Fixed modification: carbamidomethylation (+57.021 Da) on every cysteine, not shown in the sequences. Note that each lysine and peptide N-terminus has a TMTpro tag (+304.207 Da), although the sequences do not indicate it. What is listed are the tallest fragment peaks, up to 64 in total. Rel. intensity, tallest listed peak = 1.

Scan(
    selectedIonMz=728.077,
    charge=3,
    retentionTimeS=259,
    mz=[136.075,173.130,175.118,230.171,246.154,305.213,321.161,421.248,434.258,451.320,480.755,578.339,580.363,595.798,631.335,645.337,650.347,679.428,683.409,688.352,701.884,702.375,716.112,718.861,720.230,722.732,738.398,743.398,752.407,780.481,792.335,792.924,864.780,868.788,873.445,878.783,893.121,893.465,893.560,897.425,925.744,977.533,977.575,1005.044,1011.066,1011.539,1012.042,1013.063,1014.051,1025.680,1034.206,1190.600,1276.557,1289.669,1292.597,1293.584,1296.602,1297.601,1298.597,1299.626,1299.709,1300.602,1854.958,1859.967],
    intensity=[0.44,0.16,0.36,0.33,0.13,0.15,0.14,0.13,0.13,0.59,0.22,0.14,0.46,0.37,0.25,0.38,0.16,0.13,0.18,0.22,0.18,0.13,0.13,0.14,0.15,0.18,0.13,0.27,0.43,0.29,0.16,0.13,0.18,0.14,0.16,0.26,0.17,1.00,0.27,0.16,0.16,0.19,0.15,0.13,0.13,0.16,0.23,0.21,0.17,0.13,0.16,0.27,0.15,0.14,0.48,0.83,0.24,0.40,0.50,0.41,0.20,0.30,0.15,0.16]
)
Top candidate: GTREPDTEVITVEK, very high
Explained intensity: 27%
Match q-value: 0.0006
Neutral mass: 2181.209 Da
Termini: one end was not made by the enzyme
Residues whose order the peaks leave open: G1-D6, T7-E8
Fragment annotation: intact tag at 305.213, y(1) at 451.320, b(6)^2 at 480.755, y(2) at 580.363, b(8)^2 at 595.798, b(9)^2 at 645.337, y(3) at 679.428, b(10)^2 at 701.884, b(11)-H2O^2 at 743.398, b(11)^2 at 752.407, y(4) at 780.481, b(12)-H2O^2 at 792.924, y(5) at 893.560, b(8) at 1190.600, b(9) at 1289.669

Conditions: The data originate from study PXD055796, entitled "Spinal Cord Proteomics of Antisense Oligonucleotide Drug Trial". This sample is of Homo sapiens origin. Sample details: run type: fraction series; material: spinal cord tissue; extract: high-pH reversed-phase peptide fraction; fraction: 56. Proteins were subjected to digestion with trypsin. Instrument: Orbitrap Astral, HCD.